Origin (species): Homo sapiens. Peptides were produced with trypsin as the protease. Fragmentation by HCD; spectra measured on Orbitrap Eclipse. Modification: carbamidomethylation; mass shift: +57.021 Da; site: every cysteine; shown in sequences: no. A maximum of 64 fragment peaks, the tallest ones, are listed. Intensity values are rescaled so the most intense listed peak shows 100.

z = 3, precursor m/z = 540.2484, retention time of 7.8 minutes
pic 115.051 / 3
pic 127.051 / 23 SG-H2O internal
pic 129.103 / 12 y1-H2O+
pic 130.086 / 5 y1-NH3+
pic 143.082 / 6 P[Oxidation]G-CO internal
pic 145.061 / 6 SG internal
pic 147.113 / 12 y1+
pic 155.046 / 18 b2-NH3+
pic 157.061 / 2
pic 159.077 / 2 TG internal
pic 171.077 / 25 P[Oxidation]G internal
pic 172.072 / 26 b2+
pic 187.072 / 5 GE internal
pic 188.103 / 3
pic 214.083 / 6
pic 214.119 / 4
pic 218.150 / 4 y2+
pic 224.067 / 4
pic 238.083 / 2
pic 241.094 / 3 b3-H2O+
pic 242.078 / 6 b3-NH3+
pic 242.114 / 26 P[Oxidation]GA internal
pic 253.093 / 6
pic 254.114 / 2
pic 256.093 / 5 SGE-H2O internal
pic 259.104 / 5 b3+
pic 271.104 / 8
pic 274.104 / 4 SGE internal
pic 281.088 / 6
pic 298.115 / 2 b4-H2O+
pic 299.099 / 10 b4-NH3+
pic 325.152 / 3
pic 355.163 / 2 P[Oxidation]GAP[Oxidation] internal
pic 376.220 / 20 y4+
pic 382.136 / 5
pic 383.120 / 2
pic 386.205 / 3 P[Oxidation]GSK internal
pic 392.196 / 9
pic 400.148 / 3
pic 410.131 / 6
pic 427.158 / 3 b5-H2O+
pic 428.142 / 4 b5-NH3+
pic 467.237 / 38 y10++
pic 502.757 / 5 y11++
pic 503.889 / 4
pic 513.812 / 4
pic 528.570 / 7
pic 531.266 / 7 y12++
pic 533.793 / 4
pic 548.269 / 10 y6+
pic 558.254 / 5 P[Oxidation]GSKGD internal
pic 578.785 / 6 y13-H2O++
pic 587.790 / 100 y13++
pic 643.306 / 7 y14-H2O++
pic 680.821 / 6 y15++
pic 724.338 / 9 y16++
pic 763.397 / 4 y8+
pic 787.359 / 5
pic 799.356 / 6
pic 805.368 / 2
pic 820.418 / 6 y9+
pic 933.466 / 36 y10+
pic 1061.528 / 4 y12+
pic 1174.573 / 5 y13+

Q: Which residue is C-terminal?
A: K (lysine).

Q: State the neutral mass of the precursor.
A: The neutral mass is 1617.723 Da, from (m/z − 1.00728) × 3.

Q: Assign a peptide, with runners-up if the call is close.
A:
- GNSGEP[Oxidation]GAP[Oxidation]GSKGDTGAK 0.90

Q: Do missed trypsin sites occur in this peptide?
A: 1 skipped, after K12.

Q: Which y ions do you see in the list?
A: y1, y2, y4, y6, y8, y9, y10, y11, y12, y13, y15 and y16.

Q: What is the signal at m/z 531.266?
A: m/z 531.266, ion y12++, the last 12 residues (GAPGSKGDTGAK), charge 2+.